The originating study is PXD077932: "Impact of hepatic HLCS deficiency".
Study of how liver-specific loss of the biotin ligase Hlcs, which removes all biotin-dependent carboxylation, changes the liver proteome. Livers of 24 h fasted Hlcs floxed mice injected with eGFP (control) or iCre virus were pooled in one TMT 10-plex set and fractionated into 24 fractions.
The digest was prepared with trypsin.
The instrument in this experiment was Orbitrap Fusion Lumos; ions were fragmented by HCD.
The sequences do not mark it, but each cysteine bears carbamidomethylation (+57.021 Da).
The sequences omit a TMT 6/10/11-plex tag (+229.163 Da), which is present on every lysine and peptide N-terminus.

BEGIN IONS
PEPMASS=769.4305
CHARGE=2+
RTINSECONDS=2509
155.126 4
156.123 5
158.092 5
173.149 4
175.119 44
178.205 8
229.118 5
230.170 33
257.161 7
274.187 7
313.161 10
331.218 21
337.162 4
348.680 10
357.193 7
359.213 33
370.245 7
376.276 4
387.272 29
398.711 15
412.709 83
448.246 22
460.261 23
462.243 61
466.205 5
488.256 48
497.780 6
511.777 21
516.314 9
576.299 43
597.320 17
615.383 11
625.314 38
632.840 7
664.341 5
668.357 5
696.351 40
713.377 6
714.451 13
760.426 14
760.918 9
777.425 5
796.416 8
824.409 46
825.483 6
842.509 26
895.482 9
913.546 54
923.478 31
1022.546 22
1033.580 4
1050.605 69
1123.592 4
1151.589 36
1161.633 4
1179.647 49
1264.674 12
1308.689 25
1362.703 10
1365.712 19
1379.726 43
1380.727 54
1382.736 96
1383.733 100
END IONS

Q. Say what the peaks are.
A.
ion	m/z
b5++	412.709
y9+	1050.605
b6++	462.243
y8+	913.546
y10+	1179.647
b2+	488.256
b5+	824.409
y1+	175.119
b8++	576.299
b4+	696.351
b3+	625.314
b8+	1151.589
b1+	359.213
tag ion	230.170
b6+	923.478
y3+	387.272
y7+	842.509
a2+	460.261
b7+	1022.546
a1+	331.218
b7++	511.777
a3+	597.320
p-H2O++	760.426
y6+	714.451
b9+	1264.674
y5+	615.383
p-NH3++	760.918
y4+	516.314
a6+	895.482
a5+	796.416
y2-NH3+	257.161
y3-NH3+	370.245
y2+	274.187
b9++	632.840
y7-NH3+	825.483
a4+	668.357
y1-NH3+	158.092
int. VE	229.118
int. EHAQ	466.205
y10-H2O+	1161.633
a8+	1123.592
y9-NH3+	1033.580
int. HAQ	337.162

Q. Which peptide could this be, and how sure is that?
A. EEHAQVVELVR (very high, 99%)